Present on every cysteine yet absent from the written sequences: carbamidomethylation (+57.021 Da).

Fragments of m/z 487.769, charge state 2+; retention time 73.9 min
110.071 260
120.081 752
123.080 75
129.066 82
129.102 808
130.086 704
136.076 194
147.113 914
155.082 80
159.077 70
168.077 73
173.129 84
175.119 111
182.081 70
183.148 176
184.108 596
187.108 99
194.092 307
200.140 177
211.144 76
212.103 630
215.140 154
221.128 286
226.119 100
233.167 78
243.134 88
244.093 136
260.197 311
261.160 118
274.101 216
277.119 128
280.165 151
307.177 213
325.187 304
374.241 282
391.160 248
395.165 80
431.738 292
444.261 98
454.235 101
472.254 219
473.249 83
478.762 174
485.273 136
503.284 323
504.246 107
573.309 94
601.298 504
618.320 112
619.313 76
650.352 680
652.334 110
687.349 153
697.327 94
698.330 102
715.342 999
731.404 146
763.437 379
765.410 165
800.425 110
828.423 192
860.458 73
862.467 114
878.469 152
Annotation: {"120.081": "imm F", "129.102": "y1-H2O", "130.086": "y1-NH3", "147.113": "y1", "184.108": "a2", "194.092": "b2-H2O", "212.103": "b2", "233.167": "int. IF-CO", "244.093": "int. EN", "260.197": "y2", "261.160": "int. IF", "277.119": "int. FE", "307.177": "b3-H2O", "325.187": "b3", "374.241": "y3", "391.160": "int. FEN", "444.261": "a4", "472.254": "b4", "478.762": "p-H2O^2", "485.273": "y4-H2O", "503.284": "y4", "504.246": "int. IFEN", "601.298": "b5", "650.352": "y5", "687.349": "a6", "697.327": "b6-H2O", "715.342": "b6", "763.437": "y6", "800.425": "a7", "828.423": "b7"}
Putative peptide: QT[-18.0106]IFENLK (very likely, 90%)
Monoisotopic mass: 973.5233 Da
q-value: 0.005
Observed mass: 973.523 Da
Order taken from the database: Q1-T2

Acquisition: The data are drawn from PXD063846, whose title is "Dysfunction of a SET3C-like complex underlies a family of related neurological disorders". Sample origin: Mus musculus. The sample: strain: Flp-In T-REx 293; material: cells; genotype: TBLR1 knockout; treatment: bait: wild-type TBLR1-mCherry. The digesting enzyme was trypsin. MS2 fragmentation method: HCD.